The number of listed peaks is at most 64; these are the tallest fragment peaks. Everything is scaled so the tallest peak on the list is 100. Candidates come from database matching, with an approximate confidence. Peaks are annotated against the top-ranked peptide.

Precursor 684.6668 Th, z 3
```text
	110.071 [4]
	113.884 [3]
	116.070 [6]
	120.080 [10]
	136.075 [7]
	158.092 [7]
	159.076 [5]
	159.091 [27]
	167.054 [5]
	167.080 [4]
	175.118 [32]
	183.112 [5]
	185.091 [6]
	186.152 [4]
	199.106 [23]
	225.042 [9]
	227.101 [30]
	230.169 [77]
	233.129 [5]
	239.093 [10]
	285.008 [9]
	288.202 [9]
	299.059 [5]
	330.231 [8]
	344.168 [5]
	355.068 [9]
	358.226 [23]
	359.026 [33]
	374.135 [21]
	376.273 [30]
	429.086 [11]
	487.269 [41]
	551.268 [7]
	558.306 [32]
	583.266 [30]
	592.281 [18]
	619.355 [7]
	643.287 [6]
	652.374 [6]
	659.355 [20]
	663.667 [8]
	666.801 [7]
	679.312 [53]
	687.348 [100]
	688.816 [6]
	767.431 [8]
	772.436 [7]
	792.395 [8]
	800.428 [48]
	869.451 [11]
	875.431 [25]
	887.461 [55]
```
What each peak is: 158.09: y1-NH3, 159.09: imm. W, 167.08: int SP-H2O, 175.12: y1, 185.09: int SP, 199.11: int PE-CO, 227.10: int PE, 230.17: whole tag, 330.23: a1, 344.17: y2-NH3, 358.23: b1, 374.14: int PEM(+15.99), 487.27: b2, 551.27: y10-CH4SO²⁺, 558.31: b3, 583.27: y10²⁺, 592.28: y5, 659.36: a4, 679.31: y6, 687.35: b4, 772.44: a5, 792.40: y7, 800.43: b5, 869.45: b6-H2O, 875.43: y8-CH4SO, 887.46: b6
Call: (+229.16)-QEAELSPEM(+15.99)ISSGSWR
Estimated probability: 99%
Mods: a TMT 6/10/11-plex tag on the N-terminus and oxidation on M9
Chemical formula: C84[13C]4H139N22[15N]O31S
Calculated mass: 2050.9833 Da
Matched intensity: 76%
Bond coverage: 10 of 15
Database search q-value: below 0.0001
Neutral mass: 2050.979 Da

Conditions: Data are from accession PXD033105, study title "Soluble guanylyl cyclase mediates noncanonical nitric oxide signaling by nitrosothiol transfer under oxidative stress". The study's record names Mus musculus and Rattus norvegicus. For digestion, trypsin was used. MS used: Q Exactive HF.